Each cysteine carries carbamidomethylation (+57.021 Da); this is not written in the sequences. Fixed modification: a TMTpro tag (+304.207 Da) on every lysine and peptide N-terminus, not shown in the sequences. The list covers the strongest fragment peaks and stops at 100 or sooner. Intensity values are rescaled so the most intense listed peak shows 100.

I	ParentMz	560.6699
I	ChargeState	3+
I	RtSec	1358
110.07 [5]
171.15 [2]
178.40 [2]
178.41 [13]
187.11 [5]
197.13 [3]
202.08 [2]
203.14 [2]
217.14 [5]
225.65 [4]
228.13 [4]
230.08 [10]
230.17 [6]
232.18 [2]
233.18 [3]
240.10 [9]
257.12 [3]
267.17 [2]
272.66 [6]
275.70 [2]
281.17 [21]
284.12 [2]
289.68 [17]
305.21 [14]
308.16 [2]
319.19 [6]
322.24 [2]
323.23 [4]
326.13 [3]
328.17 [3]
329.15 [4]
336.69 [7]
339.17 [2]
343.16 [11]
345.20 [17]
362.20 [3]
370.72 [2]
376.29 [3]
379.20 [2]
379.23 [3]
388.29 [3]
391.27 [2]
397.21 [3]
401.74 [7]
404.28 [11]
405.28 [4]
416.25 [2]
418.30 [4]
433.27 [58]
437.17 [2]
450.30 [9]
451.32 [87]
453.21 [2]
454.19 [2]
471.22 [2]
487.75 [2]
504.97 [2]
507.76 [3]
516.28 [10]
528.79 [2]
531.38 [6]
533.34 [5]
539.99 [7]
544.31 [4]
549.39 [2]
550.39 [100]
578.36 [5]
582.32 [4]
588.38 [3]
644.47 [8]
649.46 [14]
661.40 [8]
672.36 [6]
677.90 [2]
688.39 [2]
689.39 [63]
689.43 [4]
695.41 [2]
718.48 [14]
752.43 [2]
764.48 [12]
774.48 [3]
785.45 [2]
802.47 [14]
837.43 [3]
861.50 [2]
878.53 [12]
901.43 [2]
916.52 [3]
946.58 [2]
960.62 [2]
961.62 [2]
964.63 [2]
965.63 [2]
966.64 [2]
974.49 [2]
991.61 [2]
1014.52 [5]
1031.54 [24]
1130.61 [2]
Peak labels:
451.32,y1 +K
550.39,y2 +V
275.70,y2²⁺
649.46,y3 +V
764.48,y4 +D
878.53,y5 +N
991.61,y6 +L
433.27,b1 +Q
689.39,b3 +QQ
802.47,b4 +L
916.52,b5 +N
1031.54,b6 +D
1130.61,b7 +V
861.50,y5-NH3
544.31,b2-NH3
672.36,b3-NH3
785.45,b4-NH3
1014.52,b6-NH3
405.28,a1
533.34,a2
661.40,a3
774.48,a4
202.08,internal ND-CO
228.13,internal LN
230.08,internal ND
257.12,internal QQ
329.15,internal NDV
343.16,internal LND
471.22,internal QLND
305.21,whole tag
Match: QQQLNDVVK
Certainty: 99%
PTMs: only the fixed ones
Calculated mass: 1678.9863 Da
Share of listed intensity explained: 61%
Measured neutral mass: 1678.988 Da

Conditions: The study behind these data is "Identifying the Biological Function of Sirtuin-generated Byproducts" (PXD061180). The biological source of the sample is Homo sapiens. Enzymatic digestion was performed using trypsin. Mass spectrometer Orbitrap Fusion Lumos, fragmentation HCD.